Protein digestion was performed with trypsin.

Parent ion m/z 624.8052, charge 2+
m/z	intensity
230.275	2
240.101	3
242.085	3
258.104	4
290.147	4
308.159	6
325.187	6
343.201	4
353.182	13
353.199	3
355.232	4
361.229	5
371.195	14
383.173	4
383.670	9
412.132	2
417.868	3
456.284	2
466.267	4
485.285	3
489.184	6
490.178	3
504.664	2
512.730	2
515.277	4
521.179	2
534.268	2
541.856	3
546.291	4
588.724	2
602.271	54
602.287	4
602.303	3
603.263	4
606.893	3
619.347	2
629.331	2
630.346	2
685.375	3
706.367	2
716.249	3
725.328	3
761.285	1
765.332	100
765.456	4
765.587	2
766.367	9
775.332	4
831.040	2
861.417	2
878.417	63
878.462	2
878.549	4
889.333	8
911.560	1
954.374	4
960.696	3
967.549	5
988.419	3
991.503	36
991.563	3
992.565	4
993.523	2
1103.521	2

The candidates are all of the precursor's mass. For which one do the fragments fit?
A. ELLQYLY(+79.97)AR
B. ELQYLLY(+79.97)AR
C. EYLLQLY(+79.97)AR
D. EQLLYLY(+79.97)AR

Answer: D
b and y ions matched in the spectrum: 4 for A, 4 for B, 2 for C and 8 for D.

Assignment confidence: 99%
Fragment matches:
m/z 240.101: b2-H2O
m/z 258.104: b2
m/z 343.201: a3
m/z 353.182: b3-H2O
m/z 355.232: internal QLL
m/z 371.195: b3
m/z 383.173: y5²⁺
m/z 466.267: b4-H2O
m/z 489.184: y3
m/z 602.271: y4
m/z 629.331: b5-H2O
m/z 765.332: y5
m/z 878.417: y6
m/z 991.503: y7